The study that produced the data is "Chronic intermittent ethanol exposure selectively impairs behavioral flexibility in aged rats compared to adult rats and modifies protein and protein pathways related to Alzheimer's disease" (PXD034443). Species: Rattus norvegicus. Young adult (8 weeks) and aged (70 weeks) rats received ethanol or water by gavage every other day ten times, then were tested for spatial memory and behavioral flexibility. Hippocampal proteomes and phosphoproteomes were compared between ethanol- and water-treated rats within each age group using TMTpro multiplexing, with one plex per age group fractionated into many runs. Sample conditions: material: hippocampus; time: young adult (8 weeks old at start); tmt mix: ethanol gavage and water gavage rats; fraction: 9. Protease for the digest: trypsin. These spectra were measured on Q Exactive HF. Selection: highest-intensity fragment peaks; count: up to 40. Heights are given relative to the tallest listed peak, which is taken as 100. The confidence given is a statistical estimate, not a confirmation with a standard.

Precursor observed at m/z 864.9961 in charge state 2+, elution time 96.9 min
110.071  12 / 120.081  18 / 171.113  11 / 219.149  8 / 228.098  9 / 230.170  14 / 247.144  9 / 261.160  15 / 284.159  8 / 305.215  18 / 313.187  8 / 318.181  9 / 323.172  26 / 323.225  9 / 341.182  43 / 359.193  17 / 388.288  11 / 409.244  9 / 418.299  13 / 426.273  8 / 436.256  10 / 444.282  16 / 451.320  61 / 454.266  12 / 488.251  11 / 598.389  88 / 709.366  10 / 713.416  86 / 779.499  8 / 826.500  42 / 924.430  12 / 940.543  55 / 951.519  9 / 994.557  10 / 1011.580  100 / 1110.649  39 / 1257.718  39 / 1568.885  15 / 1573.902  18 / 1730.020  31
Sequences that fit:
- LGSTIFVANLDFK[TMTpro], probability 0.99
Molecular formula: C75[13C]7H130N16[15N]2O22 | Monoisotopic mass: 1727.9783 Da | Precursor error: -0.4 ppm | Intensity explained: 72% | Bonds covered: 10 of 12
Fragment assignments: 451.320 is y1 | 598.389 is y2 | 713.416 is y3 | 826.500 is y4 | 940.543 is y5 | 1011.580 is y6 | 1110.649 is y7 | 1257.718 is y8 | 171.113 is b2 | 359.193 is b4 | 994.557 is y6-17 | 341.182 is b4-18 | 454.266 is b5-18 | 219.149 is internal-FV-28 | 247.144 is internal-FV | 261.160 is internal-IF | 318.181 is internal-FVA | 120.081 is F immonium | 305.215 is cleaved tag